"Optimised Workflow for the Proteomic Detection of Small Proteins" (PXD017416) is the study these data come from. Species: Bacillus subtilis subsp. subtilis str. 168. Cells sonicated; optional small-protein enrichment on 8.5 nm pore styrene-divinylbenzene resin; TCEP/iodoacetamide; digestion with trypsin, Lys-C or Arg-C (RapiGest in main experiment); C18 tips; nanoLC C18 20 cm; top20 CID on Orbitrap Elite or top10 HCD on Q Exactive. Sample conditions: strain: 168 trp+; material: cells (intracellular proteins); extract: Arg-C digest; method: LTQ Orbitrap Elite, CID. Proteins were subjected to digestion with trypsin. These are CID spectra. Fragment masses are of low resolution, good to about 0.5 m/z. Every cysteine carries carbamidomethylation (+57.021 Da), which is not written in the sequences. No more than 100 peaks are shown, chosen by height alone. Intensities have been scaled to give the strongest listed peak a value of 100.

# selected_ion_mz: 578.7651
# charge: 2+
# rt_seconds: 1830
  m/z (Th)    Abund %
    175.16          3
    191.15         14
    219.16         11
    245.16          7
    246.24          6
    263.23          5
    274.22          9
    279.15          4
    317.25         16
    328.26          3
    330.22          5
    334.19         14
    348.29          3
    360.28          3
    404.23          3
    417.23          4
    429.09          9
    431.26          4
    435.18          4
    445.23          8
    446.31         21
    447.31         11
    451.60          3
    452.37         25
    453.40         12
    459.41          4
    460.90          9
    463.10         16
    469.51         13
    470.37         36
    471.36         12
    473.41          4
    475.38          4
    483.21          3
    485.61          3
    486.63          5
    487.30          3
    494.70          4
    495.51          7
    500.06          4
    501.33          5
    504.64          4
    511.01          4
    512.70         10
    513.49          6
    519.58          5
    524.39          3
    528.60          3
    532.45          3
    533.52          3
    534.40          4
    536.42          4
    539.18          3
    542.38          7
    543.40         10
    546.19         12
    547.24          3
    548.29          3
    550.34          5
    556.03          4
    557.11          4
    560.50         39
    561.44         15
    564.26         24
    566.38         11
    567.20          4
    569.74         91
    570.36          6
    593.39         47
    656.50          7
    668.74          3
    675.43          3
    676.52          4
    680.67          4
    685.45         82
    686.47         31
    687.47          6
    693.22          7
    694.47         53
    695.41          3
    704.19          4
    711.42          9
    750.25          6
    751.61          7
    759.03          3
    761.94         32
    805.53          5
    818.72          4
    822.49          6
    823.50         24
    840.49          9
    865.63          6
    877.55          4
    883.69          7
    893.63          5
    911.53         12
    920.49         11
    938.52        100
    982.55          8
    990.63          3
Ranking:
1. AFDETFEAAR, probability 0.99
Formula: C51H73N13O18; Calculated monoisotopic mass: 1155.5197 Da; Share of listed intensity explained: 45%; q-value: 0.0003; Protein: Phosphoribosylamine--glycine ligase (purD, P12039); Measured neutral mass: 1155.516 Da; Peptide ends: one end was not made by the enzyme
Ion assignments: y1 (175.16); y2 (246.24); y3 (317.25); y4 (446.31); y5 (593.39); y6 (694.47); y7 (823.50); y8 (938.52); y9++ (543.40); b2 (219.16); b3 (334.19); b5 (564.26); b6 (711.42); b7 (840.49); b8 (911.53); b9 (982.55); y7-H2O (805.53); y8-H2O (920.49); y8-H2O++ (460.90); b4-H2O (445.23); b7-H2O (822.49); a2 (191.15); precursor-H2O++ (569.74); y6 isotope (695.41)